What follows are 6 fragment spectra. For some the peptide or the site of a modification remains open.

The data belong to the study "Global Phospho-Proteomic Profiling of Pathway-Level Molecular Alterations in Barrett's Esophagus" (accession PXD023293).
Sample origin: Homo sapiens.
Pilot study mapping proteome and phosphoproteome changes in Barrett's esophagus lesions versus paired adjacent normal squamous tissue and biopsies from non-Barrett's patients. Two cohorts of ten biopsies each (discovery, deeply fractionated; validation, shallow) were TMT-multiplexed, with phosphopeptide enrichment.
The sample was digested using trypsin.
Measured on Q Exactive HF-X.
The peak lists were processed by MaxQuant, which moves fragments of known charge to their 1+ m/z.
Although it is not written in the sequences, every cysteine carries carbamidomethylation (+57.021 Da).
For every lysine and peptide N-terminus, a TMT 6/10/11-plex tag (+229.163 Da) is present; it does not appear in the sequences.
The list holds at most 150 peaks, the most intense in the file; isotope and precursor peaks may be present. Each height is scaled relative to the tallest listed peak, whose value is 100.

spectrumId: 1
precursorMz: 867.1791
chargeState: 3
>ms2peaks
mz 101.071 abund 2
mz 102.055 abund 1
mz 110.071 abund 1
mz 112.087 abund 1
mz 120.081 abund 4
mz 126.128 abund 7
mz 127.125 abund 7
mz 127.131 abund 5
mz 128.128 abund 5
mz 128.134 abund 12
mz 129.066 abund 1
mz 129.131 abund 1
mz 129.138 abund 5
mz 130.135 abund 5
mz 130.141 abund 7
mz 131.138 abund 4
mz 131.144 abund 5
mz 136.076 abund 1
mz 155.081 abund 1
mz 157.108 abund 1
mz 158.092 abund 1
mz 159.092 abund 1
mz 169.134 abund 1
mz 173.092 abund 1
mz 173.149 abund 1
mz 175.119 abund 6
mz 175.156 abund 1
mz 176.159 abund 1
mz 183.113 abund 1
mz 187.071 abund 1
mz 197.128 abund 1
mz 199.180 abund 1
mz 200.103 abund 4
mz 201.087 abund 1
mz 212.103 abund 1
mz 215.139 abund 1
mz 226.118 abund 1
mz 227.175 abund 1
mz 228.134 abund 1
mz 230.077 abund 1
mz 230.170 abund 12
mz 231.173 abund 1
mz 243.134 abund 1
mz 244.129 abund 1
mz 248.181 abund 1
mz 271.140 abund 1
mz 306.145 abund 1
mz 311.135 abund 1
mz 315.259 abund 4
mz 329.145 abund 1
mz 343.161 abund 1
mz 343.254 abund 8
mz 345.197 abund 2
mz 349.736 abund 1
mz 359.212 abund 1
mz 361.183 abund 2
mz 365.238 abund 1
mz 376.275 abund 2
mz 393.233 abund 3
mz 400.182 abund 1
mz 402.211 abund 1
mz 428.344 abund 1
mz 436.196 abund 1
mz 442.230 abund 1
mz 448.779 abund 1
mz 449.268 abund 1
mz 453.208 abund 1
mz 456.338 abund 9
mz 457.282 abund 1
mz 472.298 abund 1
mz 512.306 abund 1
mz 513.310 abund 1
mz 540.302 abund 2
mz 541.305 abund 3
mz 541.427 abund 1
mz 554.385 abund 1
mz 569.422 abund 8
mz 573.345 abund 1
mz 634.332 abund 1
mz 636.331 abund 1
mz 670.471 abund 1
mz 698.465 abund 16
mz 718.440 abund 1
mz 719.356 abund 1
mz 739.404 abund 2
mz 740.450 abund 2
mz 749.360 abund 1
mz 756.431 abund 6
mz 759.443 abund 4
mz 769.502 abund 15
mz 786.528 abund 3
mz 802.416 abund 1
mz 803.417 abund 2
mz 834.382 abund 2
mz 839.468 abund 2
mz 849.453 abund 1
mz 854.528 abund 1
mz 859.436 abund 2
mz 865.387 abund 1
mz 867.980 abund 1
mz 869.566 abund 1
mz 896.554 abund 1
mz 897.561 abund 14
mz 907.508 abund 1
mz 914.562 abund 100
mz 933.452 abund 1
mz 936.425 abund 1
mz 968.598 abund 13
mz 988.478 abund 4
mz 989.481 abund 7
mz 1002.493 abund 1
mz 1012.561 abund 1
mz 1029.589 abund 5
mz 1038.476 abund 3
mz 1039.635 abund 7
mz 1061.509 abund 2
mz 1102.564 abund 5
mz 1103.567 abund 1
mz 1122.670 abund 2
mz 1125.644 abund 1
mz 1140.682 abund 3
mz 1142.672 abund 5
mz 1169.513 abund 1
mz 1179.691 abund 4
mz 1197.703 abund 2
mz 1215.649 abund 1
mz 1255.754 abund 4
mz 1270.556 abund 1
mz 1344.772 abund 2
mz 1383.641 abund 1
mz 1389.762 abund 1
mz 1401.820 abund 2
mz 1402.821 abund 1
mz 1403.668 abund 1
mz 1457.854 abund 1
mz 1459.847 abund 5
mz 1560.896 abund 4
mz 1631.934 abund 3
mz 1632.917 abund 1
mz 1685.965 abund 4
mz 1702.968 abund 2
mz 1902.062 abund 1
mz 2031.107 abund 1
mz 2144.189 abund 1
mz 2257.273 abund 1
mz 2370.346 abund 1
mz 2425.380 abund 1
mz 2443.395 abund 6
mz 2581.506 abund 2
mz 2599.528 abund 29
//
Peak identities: 175.119 y1 +R; 361.183 y3 +GE; 718.440 y4 +K; 914.562 y6 +PV; 1029.589 y7 +D; 1142.672 y8 +L; 1255.754 y9 +L; 1459.847 y11 +GF; 1560.896 y12 +T; 1631.934 y13 +A; 1702.968 y14 +A; 1902.062 y16 +AQ; 2031.107 y17 +E; 2144.189 y18 +L; 2257.273 y19 +L; 343.254 b1 +L; 456.338 b2 +L; 569.422 b3 +L; 698.465 b4 +E; 769.502 b5 +A; 897.561 b6 +Q; 968.598 b7 +A; 1039.635 b8 +A; 1140.682 b9 +T; 1197.703 b10 +G; 1344.772 b11 +F; 1457.854 b12 +L; 1685.965 b14 +LD; 157.108 y1-H2O; 158.092 y1-NH3; 896.554 y6-H2O; 448.779 y6-H2O++; 449.268 y6-NH3++; 1012.561 y7-NH3; 1125.644 y8-NH3; 907.508 y15-NH3++; 1122.670 b9-H2O; 1179.691 b10-H2O; 315.259 a1; 428.344 a2; 541.427 a3; 670.471 a4; 869.566 a6; 2599.528 prec; 155.081 AT-H2O internal; 169.134 PV-CO internal; 173.092 AT internal; 187.071 GE internal; 197.128 PV internal; 199.180 LL-CO internal; 200.103 AQ internal; 201.087 EA internal; 215.139 LE-CO internal; 226.118 AAT-H2O internal; 227.175 LL internal; 243.134 LE internal; 244.129 AAT internal; 271.140 AQA internal; 306.145 TGF internal; 311.135 EAQ-H2O internal; 329.145 EAQ internal; 400.182 EAQA internal; 442.230 LEAQ internal; 554.385 PVK internal; 740.450 PVKGE internal; 101.071 Q immonium; 102.055 E immonium; 112.087 R-NH3 immonium; 120.081 F immonium; 230.170 tag ion; 126.128 reporter; 127.125 reporter; 127.131 reporter; 128.128 reporter; 128.134 reporter; 129.131 reporter; 129.138 reporter; 130.135 reporter; 130.141 reporter; 131.138 reporter; 131.144 reporter; 231.173 tag ion M+1
Top hit: LLLEAQAATGFLLDPVKGER (prob. 0.99)
PTMs: only the fixed ones | Backbone bonds with an ion: 17 of 19 | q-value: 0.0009

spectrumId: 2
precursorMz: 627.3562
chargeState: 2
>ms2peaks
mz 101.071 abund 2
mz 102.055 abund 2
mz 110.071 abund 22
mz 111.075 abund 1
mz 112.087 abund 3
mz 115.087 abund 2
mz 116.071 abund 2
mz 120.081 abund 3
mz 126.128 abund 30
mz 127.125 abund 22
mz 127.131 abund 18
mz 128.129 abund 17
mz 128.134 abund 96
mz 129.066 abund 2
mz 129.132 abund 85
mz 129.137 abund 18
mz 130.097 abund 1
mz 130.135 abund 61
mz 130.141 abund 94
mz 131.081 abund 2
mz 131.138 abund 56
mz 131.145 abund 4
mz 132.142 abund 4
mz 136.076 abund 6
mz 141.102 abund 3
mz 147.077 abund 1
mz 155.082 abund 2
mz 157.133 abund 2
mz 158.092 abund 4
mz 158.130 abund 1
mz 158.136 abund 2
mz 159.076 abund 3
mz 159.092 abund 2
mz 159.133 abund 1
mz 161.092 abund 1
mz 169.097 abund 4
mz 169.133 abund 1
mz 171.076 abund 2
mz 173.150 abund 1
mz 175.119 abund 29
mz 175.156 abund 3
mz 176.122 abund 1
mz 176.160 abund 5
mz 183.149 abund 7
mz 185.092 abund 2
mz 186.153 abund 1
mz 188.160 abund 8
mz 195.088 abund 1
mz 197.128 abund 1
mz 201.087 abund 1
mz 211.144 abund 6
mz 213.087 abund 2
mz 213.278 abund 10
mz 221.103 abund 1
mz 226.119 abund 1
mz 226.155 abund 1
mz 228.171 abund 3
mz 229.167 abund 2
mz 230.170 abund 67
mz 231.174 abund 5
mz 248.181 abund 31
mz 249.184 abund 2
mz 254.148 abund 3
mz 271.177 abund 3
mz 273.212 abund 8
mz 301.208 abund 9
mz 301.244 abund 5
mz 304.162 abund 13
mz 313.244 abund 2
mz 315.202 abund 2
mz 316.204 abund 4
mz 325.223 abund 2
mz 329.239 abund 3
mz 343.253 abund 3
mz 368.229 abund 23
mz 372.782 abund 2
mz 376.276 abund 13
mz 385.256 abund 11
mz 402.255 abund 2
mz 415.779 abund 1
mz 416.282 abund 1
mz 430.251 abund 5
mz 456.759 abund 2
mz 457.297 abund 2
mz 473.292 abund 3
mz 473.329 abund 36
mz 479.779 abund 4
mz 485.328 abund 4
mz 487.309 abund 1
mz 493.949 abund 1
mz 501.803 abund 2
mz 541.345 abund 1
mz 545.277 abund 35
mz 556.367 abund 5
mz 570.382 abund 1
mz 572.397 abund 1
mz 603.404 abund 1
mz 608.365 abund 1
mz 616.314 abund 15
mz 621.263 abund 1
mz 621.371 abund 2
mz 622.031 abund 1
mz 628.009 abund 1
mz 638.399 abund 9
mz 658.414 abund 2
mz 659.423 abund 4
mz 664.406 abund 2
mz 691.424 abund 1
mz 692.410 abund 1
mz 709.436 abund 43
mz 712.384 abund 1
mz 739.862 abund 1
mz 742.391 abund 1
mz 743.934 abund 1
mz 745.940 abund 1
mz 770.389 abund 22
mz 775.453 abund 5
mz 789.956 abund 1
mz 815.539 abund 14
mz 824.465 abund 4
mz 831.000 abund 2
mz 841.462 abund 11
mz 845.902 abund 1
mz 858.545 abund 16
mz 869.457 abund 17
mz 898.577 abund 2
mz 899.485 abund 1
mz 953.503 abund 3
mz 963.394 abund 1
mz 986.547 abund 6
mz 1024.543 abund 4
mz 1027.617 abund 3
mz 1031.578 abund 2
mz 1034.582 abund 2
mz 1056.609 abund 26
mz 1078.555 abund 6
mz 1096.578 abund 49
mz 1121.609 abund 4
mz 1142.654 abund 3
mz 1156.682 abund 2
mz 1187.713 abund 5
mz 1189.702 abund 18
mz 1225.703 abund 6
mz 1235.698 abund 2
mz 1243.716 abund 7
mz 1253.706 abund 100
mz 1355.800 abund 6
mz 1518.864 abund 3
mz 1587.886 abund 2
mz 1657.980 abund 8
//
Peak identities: 175.119 y1 +R; 385.256 y3 +PL; 541.345 y5 +GV; 271.177 y5++; 638.399 y6 +P; 709.436 y7 +A; 824.465 y8 +D; 953.503 y9 +E; 301.208 b1 +A; 430.251 b2 +E; 545.277 b3 +D; 616.314 b4 +A; 770.389 b6 +PG; 869.457 b7 +V; 158.092 y1-NH3; 368.229 y3-NH3; 621.371 y6-NH3; 692.410 y7-NH3; 273.212 a1; 402.255 a2; 742.391 a6; 841.462 a7; 1253.706 prec; 226.119 APG internal; 254.148 PGV internal; 102.055 E immonium; 112.087 R-NH3 immonium; 230.170 tag ion; 126.128 reporter; 127.125 reporter; 127.131 reporter; 128.129 reporter; 128.134 reporter; 129.132 reporter; 129.137 reporter; 130.135 reporter; 130.141 reporter; 131.138 reporter; 131.145 reporter; 132.142 reporter M+1; 176.122 y1 M+1; 231.174 tag ion M+1
Top hit: AEDAPGVPLR (prob. 0.99)
PTMs: only the fixed ones | Backbone bonds with an ion: 8 of 9 | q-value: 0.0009

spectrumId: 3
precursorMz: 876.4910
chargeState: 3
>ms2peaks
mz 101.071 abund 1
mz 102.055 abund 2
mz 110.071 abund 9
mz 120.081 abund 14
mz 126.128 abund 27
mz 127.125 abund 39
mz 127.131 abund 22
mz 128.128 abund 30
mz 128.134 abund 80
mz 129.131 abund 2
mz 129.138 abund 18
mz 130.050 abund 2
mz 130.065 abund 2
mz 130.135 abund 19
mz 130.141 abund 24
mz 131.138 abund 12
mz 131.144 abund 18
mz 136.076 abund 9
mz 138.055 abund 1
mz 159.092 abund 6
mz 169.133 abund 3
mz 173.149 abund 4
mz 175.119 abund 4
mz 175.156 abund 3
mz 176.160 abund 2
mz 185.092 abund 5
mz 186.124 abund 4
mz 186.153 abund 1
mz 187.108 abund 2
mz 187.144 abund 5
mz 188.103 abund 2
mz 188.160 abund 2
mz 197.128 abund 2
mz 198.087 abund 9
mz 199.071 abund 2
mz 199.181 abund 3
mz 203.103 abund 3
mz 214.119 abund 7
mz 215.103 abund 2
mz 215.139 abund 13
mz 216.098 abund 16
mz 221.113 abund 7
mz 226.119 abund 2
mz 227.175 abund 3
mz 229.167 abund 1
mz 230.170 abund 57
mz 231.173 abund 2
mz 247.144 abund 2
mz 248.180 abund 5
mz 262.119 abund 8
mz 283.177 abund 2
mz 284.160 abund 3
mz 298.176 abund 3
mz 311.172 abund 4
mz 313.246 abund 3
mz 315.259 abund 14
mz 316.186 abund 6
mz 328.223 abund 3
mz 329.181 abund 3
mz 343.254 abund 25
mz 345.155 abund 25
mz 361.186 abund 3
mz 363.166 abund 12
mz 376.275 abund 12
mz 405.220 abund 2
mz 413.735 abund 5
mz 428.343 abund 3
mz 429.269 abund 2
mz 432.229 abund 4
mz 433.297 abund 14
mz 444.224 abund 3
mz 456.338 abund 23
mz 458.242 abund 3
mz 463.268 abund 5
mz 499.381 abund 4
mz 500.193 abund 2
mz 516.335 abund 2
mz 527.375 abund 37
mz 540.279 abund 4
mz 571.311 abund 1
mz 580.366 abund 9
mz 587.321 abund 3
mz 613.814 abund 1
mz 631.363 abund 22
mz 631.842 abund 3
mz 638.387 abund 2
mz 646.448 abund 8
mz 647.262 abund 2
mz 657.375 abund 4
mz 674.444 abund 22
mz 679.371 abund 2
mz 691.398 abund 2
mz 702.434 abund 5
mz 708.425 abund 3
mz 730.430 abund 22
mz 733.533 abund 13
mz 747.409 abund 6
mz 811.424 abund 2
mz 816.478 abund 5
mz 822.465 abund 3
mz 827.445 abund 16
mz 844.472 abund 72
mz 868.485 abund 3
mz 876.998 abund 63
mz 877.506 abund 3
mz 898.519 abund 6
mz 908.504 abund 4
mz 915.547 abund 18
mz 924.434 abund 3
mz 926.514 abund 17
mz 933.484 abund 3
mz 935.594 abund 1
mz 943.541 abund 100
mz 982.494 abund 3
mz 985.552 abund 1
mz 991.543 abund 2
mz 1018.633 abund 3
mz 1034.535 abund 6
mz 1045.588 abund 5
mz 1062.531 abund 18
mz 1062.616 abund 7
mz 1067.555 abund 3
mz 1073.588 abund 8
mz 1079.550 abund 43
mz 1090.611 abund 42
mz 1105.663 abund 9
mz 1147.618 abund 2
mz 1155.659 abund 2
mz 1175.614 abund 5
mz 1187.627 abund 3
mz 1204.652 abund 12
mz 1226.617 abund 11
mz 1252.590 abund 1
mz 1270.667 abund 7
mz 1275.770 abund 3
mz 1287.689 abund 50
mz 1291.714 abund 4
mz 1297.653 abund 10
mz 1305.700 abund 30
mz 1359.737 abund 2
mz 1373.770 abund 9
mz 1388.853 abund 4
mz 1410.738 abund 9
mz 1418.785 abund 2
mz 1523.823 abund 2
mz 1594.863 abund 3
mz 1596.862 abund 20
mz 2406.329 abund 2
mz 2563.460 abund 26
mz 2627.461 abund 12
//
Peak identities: 376.275 y1 +K; 733.533 y2 +K; 935.594 y4 +SD; 432.229 b2 +DS; 747.409 b5 +ITT; 933.484 b6 +W; 1062.531 b7 +E; 1175.614 b8 +I; 1359.737 b10 +LA; 1018.633 y5-CH4SO; 1105.663 y6-CH4SO; 1275.770 y8-CH4SO; 1388.853 y9-CH4SO; 1034.535 a7; 1147.618 a8; 2627.461 prec; 102.055 E immonium; 159.092 W immonium; 230.170 tag ion; 126.128 reporter; 127.125 reporter; 127.131 reporter; 128.128 reporter; 128.134 reporter; 129.131 reporter; 129.138 reporter; 130.135 reporter; 130.141 reporter; 131.138 reporter; 131.144 reporter; 231.173 tag ion M+1
Top hit: DSITTWEILAVSM[Oxidation]SDKK (prob. 0.90)
PTMs: oxidation on M13 | Backbone bonds with an ion: 9 of 16 | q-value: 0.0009

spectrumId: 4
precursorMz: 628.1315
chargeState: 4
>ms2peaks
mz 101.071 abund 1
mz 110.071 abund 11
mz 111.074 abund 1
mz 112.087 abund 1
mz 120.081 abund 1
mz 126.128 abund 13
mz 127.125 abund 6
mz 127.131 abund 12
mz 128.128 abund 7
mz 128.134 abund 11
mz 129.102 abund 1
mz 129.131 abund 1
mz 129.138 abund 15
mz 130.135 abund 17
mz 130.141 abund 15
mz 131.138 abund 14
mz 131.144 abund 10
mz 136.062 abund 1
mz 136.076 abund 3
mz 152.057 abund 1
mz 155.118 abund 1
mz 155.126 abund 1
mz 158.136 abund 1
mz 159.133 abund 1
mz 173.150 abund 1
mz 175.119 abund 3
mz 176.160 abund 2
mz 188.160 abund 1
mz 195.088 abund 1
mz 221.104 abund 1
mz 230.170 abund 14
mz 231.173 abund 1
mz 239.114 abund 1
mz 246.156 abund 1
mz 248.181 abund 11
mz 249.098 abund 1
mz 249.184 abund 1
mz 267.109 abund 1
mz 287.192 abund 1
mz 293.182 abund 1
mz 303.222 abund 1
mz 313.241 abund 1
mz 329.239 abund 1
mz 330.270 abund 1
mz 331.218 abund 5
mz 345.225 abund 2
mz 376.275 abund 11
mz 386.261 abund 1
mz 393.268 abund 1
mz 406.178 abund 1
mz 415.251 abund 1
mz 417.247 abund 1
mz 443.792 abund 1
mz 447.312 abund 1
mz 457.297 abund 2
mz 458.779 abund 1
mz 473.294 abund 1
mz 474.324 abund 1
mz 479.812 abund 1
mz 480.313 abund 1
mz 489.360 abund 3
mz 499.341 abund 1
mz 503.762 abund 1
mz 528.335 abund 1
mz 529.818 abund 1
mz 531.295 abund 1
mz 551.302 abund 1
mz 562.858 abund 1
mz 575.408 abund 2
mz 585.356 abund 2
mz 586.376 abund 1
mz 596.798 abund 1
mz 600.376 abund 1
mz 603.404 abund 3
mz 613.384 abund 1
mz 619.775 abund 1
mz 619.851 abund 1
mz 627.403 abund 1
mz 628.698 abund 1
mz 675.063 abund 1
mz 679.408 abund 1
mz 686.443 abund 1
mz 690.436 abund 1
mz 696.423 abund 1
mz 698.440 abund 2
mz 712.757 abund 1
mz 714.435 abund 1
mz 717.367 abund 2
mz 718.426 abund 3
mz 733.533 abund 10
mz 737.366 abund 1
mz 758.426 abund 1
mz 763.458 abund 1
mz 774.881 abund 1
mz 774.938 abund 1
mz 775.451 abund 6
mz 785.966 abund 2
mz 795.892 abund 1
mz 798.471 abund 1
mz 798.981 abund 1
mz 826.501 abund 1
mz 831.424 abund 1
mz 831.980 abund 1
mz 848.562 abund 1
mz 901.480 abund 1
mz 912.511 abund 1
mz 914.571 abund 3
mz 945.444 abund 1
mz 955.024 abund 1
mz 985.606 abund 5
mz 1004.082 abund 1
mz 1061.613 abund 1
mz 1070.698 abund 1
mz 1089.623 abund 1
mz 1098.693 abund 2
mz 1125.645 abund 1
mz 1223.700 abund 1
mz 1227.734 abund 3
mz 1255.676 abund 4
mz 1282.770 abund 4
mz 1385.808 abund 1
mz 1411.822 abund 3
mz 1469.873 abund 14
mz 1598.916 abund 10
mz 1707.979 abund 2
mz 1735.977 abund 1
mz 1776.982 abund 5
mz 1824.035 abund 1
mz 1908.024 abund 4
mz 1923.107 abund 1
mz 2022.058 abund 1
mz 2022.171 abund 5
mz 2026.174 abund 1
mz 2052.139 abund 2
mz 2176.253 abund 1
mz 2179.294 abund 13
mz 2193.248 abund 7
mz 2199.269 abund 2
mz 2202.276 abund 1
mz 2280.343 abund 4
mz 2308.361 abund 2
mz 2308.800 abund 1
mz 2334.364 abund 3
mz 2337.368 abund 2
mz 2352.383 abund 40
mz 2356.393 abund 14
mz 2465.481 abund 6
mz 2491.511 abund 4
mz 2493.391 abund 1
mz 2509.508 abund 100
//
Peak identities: 376.275 y1 +K; 733.533 y2 +K; 848.562 y3 +D; 562.858 y5++ +YI; 613.384 y6++ +T; 1282.770 y7 +G; 1411.822 y8 +E; 798.471 y10++ +AI; 2179.294 y13 +PKE; 331.218 b1 +T; 393.268 b3++ +PK; 914.571 b4 +E; 985.606 b5 +A; 1098.693 b6 +I; 1227.734 b7 +E; 1385.808 b9 +GT; 774.938 b10++ +Y; 1776.982 b12 +ID; 303.222 a1; 1070.698 a6; 2509.508 prec; 136.076 Y immonium; 230.170 tag ion; 126.128 reporter; 127.125 reporter; 127.131 reporter; 128.128 reporter; 128.134 reporter; 129.131 reporter; 129.138 reporter; 130.135 reporter; 130.141 reporter; 131.138 reporter; 131.144 reporter; 231.173 tag ion M+1
Top hit: TPKEAIEGTYIDKK (prob. 0.99)
PTMs: only the fixed ones | Backbone bonds with an ion: 12 of 13 | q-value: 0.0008

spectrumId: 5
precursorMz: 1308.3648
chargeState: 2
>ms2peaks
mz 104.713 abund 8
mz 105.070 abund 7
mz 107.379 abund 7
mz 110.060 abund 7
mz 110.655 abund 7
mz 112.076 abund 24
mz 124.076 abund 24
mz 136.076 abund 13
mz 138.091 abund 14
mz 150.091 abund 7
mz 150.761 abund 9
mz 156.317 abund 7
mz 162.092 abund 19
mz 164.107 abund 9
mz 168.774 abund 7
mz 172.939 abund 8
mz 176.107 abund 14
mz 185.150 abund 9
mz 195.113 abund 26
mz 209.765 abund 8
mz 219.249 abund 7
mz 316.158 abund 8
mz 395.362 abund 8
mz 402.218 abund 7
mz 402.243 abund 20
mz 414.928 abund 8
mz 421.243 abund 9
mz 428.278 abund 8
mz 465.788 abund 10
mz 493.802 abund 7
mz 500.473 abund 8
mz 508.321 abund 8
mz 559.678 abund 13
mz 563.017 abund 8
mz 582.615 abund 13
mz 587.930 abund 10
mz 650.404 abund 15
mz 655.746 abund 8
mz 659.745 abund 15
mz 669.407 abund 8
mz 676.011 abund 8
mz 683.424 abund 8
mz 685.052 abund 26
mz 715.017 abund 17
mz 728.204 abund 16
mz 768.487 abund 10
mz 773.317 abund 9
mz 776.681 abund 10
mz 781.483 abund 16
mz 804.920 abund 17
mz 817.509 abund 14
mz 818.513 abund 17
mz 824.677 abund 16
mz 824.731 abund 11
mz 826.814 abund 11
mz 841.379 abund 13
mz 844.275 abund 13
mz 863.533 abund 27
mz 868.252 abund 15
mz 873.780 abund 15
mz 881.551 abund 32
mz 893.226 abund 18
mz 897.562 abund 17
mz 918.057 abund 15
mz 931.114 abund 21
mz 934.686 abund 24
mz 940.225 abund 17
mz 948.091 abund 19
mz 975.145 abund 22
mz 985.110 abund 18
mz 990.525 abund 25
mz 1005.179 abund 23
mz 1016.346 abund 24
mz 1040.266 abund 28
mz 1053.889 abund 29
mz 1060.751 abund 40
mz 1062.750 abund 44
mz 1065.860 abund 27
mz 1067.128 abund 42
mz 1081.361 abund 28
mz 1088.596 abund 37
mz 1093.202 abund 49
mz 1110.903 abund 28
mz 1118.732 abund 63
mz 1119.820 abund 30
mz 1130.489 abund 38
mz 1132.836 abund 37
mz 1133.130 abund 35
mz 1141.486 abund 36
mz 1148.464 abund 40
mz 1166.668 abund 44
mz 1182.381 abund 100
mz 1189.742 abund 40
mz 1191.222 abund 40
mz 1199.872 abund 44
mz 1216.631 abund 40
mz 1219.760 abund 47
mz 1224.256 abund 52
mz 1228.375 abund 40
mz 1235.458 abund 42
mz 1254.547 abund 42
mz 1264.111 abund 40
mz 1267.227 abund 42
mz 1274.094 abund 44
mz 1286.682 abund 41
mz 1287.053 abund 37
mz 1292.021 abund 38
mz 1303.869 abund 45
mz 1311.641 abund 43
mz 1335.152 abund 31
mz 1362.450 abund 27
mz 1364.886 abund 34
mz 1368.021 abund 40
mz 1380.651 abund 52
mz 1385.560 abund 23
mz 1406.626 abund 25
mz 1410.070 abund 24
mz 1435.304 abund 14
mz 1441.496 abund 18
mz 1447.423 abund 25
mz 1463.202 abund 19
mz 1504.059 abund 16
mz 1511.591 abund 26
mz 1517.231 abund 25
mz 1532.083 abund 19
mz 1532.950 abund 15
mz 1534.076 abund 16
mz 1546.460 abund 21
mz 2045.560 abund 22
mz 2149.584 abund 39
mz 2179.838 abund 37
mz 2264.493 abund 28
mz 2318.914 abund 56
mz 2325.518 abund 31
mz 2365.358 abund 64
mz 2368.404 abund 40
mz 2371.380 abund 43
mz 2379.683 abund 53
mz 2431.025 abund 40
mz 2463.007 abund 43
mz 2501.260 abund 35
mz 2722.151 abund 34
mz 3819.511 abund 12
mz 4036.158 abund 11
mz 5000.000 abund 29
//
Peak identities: 817.509 b5; 1532.950 b10
Top hit: M[Oxidation]LTLLTSAKVLILVLKR (prob. 0.60)

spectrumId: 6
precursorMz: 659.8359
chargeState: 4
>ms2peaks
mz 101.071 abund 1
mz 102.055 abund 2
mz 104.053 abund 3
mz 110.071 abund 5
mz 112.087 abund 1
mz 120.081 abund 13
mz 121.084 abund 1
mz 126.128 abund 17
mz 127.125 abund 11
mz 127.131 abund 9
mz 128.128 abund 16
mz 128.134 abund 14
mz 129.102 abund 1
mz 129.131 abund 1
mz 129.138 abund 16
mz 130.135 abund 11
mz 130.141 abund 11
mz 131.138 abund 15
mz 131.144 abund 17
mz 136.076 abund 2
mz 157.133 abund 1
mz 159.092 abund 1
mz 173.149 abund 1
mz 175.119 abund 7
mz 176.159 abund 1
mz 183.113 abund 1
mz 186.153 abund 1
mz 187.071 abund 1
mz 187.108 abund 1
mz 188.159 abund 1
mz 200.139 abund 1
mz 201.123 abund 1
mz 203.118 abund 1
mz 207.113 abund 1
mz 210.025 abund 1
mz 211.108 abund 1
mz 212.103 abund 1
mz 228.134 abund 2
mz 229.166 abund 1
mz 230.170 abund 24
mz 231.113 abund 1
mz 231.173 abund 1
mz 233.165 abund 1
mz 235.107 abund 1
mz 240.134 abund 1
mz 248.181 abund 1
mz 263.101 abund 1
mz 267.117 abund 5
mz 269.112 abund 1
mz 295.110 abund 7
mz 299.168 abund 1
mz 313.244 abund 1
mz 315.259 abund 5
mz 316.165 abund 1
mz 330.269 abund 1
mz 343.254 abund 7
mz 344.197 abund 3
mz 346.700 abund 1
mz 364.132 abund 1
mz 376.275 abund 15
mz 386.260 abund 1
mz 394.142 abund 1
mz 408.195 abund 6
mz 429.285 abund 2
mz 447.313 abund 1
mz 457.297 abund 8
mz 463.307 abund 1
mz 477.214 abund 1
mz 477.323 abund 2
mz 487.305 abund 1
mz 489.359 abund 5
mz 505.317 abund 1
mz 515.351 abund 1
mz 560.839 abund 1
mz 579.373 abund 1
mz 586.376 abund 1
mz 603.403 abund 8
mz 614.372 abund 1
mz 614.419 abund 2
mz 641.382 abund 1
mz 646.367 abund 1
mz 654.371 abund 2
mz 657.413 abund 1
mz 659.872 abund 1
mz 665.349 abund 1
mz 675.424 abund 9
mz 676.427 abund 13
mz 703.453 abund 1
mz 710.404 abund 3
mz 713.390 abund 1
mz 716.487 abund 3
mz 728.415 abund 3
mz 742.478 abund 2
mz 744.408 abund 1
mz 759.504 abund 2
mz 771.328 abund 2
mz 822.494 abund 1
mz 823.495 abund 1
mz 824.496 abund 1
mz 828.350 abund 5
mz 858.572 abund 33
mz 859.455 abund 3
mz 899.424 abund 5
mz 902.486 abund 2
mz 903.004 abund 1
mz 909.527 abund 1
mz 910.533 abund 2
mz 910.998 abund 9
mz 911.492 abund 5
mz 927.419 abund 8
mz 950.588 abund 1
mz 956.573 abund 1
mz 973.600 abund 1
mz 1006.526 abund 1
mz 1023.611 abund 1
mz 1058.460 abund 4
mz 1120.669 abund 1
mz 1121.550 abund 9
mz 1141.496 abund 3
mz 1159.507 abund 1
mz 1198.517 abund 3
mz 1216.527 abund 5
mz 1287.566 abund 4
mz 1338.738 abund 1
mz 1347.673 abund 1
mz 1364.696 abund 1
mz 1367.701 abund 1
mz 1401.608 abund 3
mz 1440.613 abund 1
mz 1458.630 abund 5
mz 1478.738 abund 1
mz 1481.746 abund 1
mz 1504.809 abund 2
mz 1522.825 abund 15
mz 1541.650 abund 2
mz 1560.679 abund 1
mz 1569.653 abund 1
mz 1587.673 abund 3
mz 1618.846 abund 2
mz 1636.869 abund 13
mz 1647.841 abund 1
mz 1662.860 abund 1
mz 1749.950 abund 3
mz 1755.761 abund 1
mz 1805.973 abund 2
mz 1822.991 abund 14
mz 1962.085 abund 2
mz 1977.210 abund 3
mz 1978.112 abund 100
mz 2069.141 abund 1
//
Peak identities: 376.275 y1 +K; 489.359 y2 +I; 603.403 y3 +N; 716.487 y4 +I; 950.588 y6 +SF; 771.328 b4; 828.350 b5 +G; 927.419 b6 +V; 1058.460 b7 +M; 1159.507 b8 +T; 1216.527 b9 +G; 1287.566 b10 +A; 1401.608 b11 +N; 1458.630 b12 +G; 1587.673 b13 +E; 586.376 y3-NH3; 1141.496 b8-H2O; 1198.517 b9-H2O; 1440.613 b12-H2O; 1569.653 b13-H2O; 1755.761 b15-H2O; 899.424 a6; 102.055 E immonium; 104.053 M immonium; 110.071 H immonium; 120.081 F immonium; 230.170 tag ion; 126.128 reporter; 127.125 reporter; 127.131 reporter; 128.128 reporter; 128.134 reporter; 129.131 reporter; 129.138 reporter; 130.135 reporter; 130.141 reporter; 131.138 reporter; 131.144 reporter; 121.084 F immonium M+1; 231.173 tag ion M+1
Top hit: CEHDGVMTGANGEVSFINIK (prob. 0.99)
PTMs: only the fixed ones | Backbone bonds with an ion: 15 of 19 | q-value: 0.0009